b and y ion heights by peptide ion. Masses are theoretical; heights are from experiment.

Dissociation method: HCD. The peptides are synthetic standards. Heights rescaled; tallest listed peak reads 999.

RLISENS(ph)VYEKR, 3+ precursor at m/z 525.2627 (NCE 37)
175.119	290	y1
270.192	100	b2
298.164	110	y4²⁺
303.214	380	y2
347.698	20	y5²⁺
383.277	290	b3
432.257	270	y3
470.309	230	b4
595.320	999	y4
599.351	380	b5
694.388	110	y5
713.394	370	b6

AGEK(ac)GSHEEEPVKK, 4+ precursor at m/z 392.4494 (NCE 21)
129.066	90	b2
147.113	30	y1
236.168	100	y4²⁺
258.108	20	b3
275.208	30	y2
332.510	20	y8³⁺
355.167	10	b7²⁺
374.276	20	y3
380.528	90	y10³⁺
428.214	20	b4
429.732	20	y7²⁺
437.230	280	y11³⁺
471.329	80	y4
480.244	210	y12³⁺
484.209	60	b9²⁺
498.261	30	y8²⁺
499.251	999	y13³⁺
541.777	20	y9²⁺
548.731	60	b10²⁺
570.288	260	y10²⁺
600.372	10	y5
655.341	280	y11²⁺
729.414	20	y6

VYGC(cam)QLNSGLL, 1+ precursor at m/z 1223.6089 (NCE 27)
263.139	50	b2
320.160	70	b3
480.191	210	b4
503.282	100	y5
608.250	519	b5
616.366	220	y6
721.334	999	b6
744.425	150	y7
835.377	629	b7
922.409	500	b8
979.430	430	b9
1092.514	599	b10
1124.541	100	y10

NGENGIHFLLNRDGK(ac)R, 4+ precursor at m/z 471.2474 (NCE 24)
172.072	90	b2
175.119	20	y1
301.114	40	b3
394.212	80	y6²⁺
402.246	10	y3
433.242	250	y10³⁺
450.754	210	y7²⁺
470.937	160	y11³⁺
489.944	360	y12³⁺
507.296	110	y8²⁺
517.273	60	y4
527.958	879	y13³⁺
570.973	230	y14³⁺
580.830	310	y9²⁺
589.980	999	y15³⁺
649.360	320	y10²⁺
705.902	10	y11²⁺
734.413	40	y12²⁺
791.434	50	y13²⁺

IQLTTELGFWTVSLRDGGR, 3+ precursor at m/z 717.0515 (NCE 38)
175.119	210	y1
242.150	769	b2
289.162	679	y3
355.234	70	b3
404.189	150	y4
480.765	70	y9²⁺
573.804	160	y10²⁺
647.339	150	y11²⁺
673.374	110	y6
675.849	390	y12²⁺
732.391	370	y13²⁺
796.913	200	y14²⁺
847.436	430	y15²⁺
897.960	599	y16²⁺
954.502	999	y17²⁺
1146.601	60	y10

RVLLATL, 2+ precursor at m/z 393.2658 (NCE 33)
132.102	529	y1
233.150	310	y2
256.177	60	b2
327.719	10	b6²⁺
369.261	340	b3
482.345	739	b4
553.382	999	b5
654.430	270	b6

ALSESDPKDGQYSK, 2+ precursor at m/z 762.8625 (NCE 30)
147.113	80	y1
185.128	230	b2
234.145	170	y2
272.160	120	b3
397.208	90	y3
401.203	50	b4
461.735	180	y8²⁺
488.235	20	b5
519.249	10	y9²⁺
525.267	10	y4
562.765	80	y10²⁺
582.288	170	y5
603.262	140	b6
627.286	90	y11²⁺
670.802	549	y12²⁺
697.315	110	y6
727.344	100	y13²⁺
825.410	30	y7
922.463	999	y8
943.437	60	b9
1037.490	90	y9
1124.522	160	y10
1128.517	60	b11
1253.564	50	y11
1291.580	30	b12
1340.596	180	y12
1378.612	20	b13

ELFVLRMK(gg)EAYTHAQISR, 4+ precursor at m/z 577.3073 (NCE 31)
175.119	90	y1
243.134	150	b2
262.151	30	y2
356.198	250	y6²⁺
375.235	60	y3
390.202	30	b3
406.722	140	y7²⁺
473.244	20	y11³⁺
488.254	60	y8²⁺
503.294	160	y4
523.773	110	y9²⁺
568.958	260	y13³⁺
574.331	430	y5
588.294	90	y10²⁺
606.653	999	y14³⁺
639.676	679	y15³⁺
688.698	849	y16³⁺
709.363	50	y11²⁺
711.390	280	y6
726.393	50	y17³⁺
774.883	40	y12²⁺
812.437	160	y7
909.476	80	y14²⁺
975.501	60	y8

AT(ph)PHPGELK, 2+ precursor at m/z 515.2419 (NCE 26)
147.113	120	y1
253.058	180	b2
260.197	310	y2
340.690	40	y6²⁺
389.216	999	y7²⁺
446.261	20	y4
479.723	50	y8²⁺
487.170	100	b4
543.314	509	y5
680.373	100	y6
770.287	100	b7
777.425	400	y7
883.371	30	b8

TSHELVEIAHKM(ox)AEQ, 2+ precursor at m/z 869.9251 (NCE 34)
147.076	260	y1
326.146	629	b3
455.188	999	b4
568.273	659	b5
622.286	150	y5
667.341	270	b6
759.345	210	y6
775.885	190	y13²⁺
796.384	310	b7
796.891	90	b14²⁺
830.383	160	y7
909.468	180	b8
943.467	110	y8
980.505	160	b9
1072.509	110	y9
1117.564	120	b10
1171.578	160	y10
1245.659	80	b11
1284.662	110	y11

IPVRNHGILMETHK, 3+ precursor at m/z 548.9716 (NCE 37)
147.113	480	y1
211.144	117	b2
284.172	467	y2
359.211	104	b6²⁺
379.697	65	y6²⁺
385.219	311	y3
387.722	999	b7²⁺
444.264	545	b8²⁺
500.806	195	b9²⁺
514.262	169	y4
580.357	78	b5
630.848	52	b11²⁺
645.302	376	y5
668.351	39	y11²⁺
717.415	52	b6
717.885	182	y12²⁺
758.387	661	y6
766.412	571	y13²⁺
774.437	363	b7
871.471	130	y7
887.521	143	b8
928.492	143	y8

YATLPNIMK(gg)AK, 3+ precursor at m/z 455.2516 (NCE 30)
147.113	90	y1
218.150	30	y2
235.108	500	b2
336.155	320	b3
449.239	120	b4
458.258	999	y7²⁺
460.288	350	y3
514.800	80	y8²⁺
546.292	80	b5
591.328	659	y4
660.335	100	b6
704.412	360	y5
773.419	30	b7
818.455	250	y6
915.508	410	y7

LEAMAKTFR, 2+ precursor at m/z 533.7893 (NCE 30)
175.119	80	y1
243.134	599	b2
311.687	70	y5²⁺
314.171	370	b3
322.187	40	y2
377.207	160	y6²⁺
412.726	759	y7²⁺
423.235	210	y3
445.212	30	b4
477.247	410	y8²⁺
551.330	280	y4
622.367	579	y5
753.408	410	y6
824.445	999	y7
953.487	220	y8

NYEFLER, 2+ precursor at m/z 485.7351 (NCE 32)
175.119	250	y1
278.114	130	b2
304.162	140	y2
407.156	80	b3
417.246	220	y3
564.314	809	y4
693.357	999	y5
856.420	100	y6